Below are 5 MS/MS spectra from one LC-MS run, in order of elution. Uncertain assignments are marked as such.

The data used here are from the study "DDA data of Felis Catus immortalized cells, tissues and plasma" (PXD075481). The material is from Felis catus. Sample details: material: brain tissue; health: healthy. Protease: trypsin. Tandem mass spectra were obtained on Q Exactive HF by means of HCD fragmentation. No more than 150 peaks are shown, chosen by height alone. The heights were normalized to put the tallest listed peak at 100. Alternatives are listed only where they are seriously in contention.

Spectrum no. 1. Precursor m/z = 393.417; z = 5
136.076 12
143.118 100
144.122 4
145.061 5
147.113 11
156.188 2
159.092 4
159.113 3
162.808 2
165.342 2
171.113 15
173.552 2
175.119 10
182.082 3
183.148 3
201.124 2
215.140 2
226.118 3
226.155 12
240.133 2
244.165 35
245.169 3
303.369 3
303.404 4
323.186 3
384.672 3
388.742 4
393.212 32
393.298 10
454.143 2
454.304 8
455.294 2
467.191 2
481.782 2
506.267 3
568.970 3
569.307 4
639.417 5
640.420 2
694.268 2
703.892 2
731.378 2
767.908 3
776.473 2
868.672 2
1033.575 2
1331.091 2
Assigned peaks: a2+ 143.118, y2+ 244.165, precursor^5 393.212, b2+ 171.113, y2-H2O+ 226.155, y1+ 147.113, y4+ 454.304, int(SG) 145.061, y6+ 639.417, a2+ 13C 144.122, immonium W 159.092, y15+++ 13C 569.307, y7++ 388.742, y2+ 13C 245.169, y13++ 767.908, y15+++ 568.970, y6+ 13C 640.420, int(IS) 201.124, y9+ 1033.575, y8++ 481.782, y7+ 776.473, b3-H2O+ 240.133
Proposed peptide: GISGIEDKEAWHGKPLPK selected as M+1 (firm)
Matched intensity: 75% | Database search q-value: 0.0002 | Taxon: Felis catus | Stretches of unproven order: G1-I2, G4-I5, E6-E9, G13-K14, P15-L16

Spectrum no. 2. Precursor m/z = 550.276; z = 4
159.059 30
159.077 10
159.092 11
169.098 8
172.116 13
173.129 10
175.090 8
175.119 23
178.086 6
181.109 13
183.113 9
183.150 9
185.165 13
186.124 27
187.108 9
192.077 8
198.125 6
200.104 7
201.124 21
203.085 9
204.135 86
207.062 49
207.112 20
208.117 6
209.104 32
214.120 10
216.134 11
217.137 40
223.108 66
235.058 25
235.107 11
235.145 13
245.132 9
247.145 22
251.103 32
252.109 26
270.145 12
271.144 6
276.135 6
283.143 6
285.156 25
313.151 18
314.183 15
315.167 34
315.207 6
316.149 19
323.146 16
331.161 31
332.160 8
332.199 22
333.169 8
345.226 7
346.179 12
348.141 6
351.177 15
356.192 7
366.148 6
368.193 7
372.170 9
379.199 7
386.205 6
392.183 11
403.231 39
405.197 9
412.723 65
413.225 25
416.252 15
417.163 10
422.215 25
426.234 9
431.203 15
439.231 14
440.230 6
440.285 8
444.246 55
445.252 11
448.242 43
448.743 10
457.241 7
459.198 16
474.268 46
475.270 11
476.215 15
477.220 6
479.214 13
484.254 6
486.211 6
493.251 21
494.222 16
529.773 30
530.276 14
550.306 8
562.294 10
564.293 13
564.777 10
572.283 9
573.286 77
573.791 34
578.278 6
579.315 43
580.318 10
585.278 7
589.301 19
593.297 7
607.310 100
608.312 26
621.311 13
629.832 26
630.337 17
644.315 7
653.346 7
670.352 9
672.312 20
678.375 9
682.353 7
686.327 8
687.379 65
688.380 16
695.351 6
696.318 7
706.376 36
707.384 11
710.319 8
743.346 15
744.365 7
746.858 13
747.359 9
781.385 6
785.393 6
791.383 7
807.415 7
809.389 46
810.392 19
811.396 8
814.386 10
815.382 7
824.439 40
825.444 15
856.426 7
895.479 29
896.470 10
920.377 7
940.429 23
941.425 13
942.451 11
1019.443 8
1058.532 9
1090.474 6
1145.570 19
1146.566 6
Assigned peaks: b5+ 607.310, y2+ 204.135, y7+ 687.379, y8++ 412.723, b4+ 444.246, y5+ 474.268, a5+ 579.315, y9++ 448.242, y8+ 824.439, y4+ 403.231, b6+ 706.376, y3-NH3+ 315.167, b3+ 331.161, y9+ 895.479, y2-H2O+ 186.124, b5+ 13C 608.312, int(AHNV) 422.215, y8++ 13C 413.225, int(NVA) 285.156, int(SDI) 316.149, b5-H2O+ 589.301, b3-H2O+ 313.151, y7+ 13C 688.380, int(AHN) 323.146, a4+ 416.252, y8+ 13C 825.444, int(HNV) 351.177, y3-H2O+ 314.183, int(SDIY) 479.214, b6+ 13C 707.384, b4+ 13C 445.252, b2+ 216.134, int(DIY) 392.183, y5+ 13C 475.270, y9++ 13C 448.743, a5+ 13C 580.318, b4-H2O+ 426.234, y7-NH3+ 670.352, y2-NH3+ 187.108, int(NVAA) 356.192, y5-NH3+ 457.241, y8-NH3+ 807.415, b2-H2O+ 198.125, y4-NH3+ 386.205
Proposed peptide: KSDIYVC(+57.02)M(+15.99)ISSAHNVAAQGK selected as M+3 (firm)
Matched intensity: 43% | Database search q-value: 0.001 | Taxon: Felis catus | Stretches of unproven order: K1-S2, C7-S11, N14-V15, A17-Q18, G19-K20

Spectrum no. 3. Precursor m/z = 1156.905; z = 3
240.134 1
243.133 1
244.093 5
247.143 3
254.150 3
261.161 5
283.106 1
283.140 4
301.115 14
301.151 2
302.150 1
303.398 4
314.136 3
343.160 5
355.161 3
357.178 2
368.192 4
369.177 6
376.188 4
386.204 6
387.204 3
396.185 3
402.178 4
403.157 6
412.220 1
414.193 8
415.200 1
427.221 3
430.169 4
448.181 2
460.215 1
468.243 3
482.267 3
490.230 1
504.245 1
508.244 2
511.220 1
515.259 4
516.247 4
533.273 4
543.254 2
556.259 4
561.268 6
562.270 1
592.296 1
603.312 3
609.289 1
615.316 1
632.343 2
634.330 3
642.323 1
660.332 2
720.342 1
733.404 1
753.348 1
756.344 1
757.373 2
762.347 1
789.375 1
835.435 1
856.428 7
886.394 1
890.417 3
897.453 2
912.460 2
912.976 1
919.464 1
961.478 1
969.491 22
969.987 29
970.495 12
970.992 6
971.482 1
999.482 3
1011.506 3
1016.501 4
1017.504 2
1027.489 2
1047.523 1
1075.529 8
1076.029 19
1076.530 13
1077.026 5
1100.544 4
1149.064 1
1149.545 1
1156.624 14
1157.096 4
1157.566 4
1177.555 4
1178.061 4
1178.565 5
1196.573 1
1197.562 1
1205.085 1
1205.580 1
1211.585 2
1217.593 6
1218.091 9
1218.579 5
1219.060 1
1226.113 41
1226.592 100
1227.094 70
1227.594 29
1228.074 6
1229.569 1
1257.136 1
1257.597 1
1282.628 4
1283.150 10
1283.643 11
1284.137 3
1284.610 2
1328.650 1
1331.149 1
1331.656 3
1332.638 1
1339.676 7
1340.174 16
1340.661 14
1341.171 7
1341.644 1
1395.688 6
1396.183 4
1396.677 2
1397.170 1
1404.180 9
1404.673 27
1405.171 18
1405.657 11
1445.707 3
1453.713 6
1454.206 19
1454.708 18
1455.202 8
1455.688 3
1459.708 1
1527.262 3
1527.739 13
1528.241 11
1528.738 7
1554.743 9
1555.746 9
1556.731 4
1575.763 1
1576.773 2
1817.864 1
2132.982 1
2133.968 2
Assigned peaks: y23++ 1226.592, y23++ 13C 1227.094, y23++ 13C2 1227.594, y18++ 969.987, y26++ 1404.673, y27++ 1454.206, y20++ 1076.029, y26++ 13C 1405.171, y27++ 13C 1454.708, y25++ 1340.174, b4+ 301.115, y20++ 13C 1076.530, y28++ 1527.739, y18++ 13C 970.495, y24++ 13C 1283.643, y28++ 13C 1528.241, y24++ 1283.150, y15+ 13C 1555.746, y15+ 1554.743, y23-H2O++ 13C 1218.091, y27++ 13C2 1455.202, b5+ 414.193, y28++ 13C2 1528.738, y26-H2O++ 1395.688, y23-H2O++ 1217.593, b6+ 561.268, a5+ 386.204, y18++ 13C2 970.992, int(LF) 261.161, y20++ 13C2 1077.026, int(EN) 244.093, int(VEN) 343.160, b10+ 1016.501, y26-H2O++ 13C 1396.183, int(DLF) 376.188, y9-NH3++ 533.273, y6+ 634.330, y27-NH3++ 1445.707, b10-NH3+ 999.482, int(FV) 247.143, b5-H2O+ 396.185, a5+ 13C 387.204, y24++ 13C2 1284.137, y25-NH3++ 1331.656, y20-NH3+ 2133.968, b7+ 660.332, int(ENL) 357.178, b10+ 13C 1017.504, y17++ 912.460, b6-H2O+ 543.254, y19++ 1027.489, y26-H2O++ 13C2 1396.677, a7+ 632.343, b5+ 13C 415.200, y25-H2O++ 1331.149, int(FVEN) 490.230, b9-NH3+ 886.394, y21++ 1149.545, y12++ 642.323, y18-NH3++ 961.478, y11+ 1196.573, b4-H2O+ 283.106, y29-NH3++ 1575.763, b6+ 13C 562.270, y26-H2O++ 13C3 1397.170, y7+ 733.404, y20-H2O+ 2132.982, int(PGF) 302.150, y14-H2O++ 720.342, y8+ 919.464, b8+ 789.375
Proposed peptide: GGADLFVENLPGFPDN(+0.98)IRPSSSGGYWVGMGTIR selected as M+1 (good); or GGADLFVENLPGFPDNIRPSSSGGYWVGMGTIR selected as M+2 (speculative)
Deamidation and a 13C precursor both add about 1 Da.
Matched intensity: 66% | Taxon: Felis catus | Stretches of unproven order: G1-D4, P11-G12, I17-R18, P19-S21, G23-Y25, G28-R33

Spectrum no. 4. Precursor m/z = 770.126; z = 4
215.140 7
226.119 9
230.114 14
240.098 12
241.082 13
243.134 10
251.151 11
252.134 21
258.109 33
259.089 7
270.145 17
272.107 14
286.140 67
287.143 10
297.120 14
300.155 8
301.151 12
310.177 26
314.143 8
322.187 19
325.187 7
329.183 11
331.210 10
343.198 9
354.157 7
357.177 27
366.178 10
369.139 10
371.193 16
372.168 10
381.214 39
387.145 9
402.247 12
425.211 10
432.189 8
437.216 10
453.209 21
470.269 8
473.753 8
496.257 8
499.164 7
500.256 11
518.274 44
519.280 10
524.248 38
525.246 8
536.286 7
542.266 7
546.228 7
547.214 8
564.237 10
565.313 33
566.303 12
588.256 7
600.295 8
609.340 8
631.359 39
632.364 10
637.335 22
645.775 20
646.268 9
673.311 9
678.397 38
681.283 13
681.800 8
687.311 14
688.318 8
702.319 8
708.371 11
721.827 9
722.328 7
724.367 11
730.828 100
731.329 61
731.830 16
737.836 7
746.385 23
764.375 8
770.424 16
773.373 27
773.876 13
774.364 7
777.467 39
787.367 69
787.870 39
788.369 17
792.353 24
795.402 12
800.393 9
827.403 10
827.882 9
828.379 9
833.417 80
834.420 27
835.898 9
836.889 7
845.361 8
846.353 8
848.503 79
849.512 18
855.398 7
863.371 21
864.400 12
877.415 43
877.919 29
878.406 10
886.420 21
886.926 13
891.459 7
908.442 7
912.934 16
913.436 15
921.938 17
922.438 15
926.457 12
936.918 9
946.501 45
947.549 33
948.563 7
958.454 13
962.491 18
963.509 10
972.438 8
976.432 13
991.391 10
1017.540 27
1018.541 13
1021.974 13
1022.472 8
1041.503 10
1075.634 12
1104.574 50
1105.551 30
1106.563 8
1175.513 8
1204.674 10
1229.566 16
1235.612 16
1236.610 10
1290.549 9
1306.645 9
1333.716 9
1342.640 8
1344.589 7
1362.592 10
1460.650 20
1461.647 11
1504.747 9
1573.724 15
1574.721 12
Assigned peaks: none
Proposed peptide: none found

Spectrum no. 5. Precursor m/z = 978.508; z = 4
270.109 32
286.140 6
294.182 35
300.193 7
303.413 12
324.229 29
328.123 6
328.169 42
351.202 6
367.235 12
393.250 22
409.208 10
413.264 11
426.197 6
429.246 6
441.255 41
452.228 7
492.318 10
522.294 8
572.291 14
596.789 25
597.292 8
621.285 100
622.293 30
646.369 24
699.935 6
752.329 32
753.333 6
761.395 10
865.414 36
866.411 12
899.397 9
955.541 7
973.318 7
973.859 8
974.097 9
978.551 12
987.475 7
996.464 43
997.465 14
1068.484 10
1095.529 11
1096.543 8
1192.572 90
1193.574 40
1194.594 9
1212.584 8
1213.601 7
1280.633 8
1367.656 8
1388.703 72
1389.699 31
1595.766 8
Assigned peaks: y5+ 621.285, y10+ 1192.572, y12+ 1388.703, y8+ 996.464, int(PVM) 328.169, int(PVML) 441.255, y10+ 13C 1193.574, y7+ 865.414, y2+ 294.182, y6+ 752.329, b3-H2O+ 270.109, y12+ 13C 1389.699, y5+ 13C 622.293, int(PIL) 324.229, y10++ 596.789, int(VPVP) 393.250, int(PVMLM) 572.291, y8+ 13C 997.465, y7+ 13C 866.411, y9+ 1095.529, y3+ 409.208, y10++ 13C 597.292, int(LSV) 300.193, int(VNHT) 452.228, y6+ 13C 753.333
Proposed peptide: ASEPILSVLM(+15.99)WGVNHTINELSNVPVPVMLMPDDFK selected as M+2 (tentative); or ASEPILSVLM(+15.99)WGVNHTIN(+0.98)ELSNVPVPVMLMPDDFK selected as M+1 (speculative); or ASEPILSVLM(+15.99)WGVNHTINELSN(+0.98)VPVPVMLMPDDFK selected as M+1 (speculative); or ASEPILSVLM(+15.99)WGVN(+0.98)HTINELSNVPVPVMLMPDDFK selected as M+1 (speculative)
Deamidation and a 13C precursor both add about 1 Da.
Taxon: Felis catus